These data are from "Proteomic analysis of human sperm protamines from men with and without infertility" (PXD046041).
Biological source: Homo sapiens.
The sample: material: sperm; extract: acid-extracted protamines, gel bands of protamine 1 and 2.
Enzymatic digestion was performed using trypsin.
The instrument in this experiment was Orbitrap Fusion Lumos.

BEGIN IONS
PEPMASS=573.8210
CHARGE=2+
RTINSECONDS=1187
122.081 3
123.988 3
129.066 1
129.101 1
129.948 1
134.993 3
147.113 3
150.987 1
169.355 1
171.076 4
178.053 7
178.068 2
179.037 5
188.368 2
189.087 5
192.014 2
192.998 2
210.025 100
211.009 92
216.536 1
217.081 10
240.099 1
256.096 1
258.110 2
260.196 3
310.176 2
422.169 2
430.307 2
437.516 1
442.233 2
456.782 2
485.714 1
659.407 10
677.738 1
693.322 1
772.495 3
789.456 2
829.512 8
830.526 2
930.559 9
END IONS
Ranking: {"TDTGLTQGLLK": 0.99}
Calculated mass: 1145.6292 Da | Share of listed intensity explained: 18% | Bonds covered: 6 of 10 | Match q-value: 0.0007 | Neutral mass: 1145.627 Da
Assigned peaks:
129.101: y1-H2O
147.113: y1
189.087: a2
217.081: b2
260.196: y2
456.782: y9-H2O++
659.407: y6
772.495: y7
829.512: y8
930.559: y9